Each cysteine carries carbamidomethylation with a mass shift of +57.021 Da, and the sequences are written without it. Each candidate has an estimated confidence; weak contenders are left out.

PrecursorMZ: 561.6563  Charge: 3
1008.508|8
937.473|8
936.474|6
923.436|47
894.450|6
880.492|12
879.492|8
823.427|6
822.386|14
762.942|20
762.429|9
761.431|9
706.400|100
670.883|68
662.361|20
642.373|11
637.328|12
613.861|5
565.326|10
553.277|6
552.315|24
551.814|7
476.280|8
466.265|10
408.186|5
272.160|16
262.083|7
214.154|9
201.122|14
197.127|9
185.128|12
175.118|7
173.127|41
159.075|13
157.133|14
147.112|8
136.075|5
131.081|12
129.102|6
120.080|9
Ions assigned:
y1 +R 175.118
y11^2 613.861
y12^2 +G 642.373
y13^2 +G 670.883
y15^2 +IA 762.942
b2 +SA 159.075
b3 +I 272.160
b15^2 706.400
a2 131.081
AI-28 internal 157.133
AI internal 185.128
Proposed peptide: SAIAGGTGTIVEVVRPR (confidence 90%)
Intensity explained: 45%
Backbone bonds with an ion: 7 of 16
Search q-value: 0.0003
Protein match: Protein unc-33 (unc-33, Q01630)
Protein positions: 408-424
Measured neutral mass: 1681.947 Da

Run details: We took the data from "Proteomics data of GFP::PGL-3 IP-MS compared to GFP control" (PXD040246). The sample was taken from Caenorhabditis elegans. Digested with trypsin. Mass spectrometer Orbitrap Exploris 480, fragmentation HCD.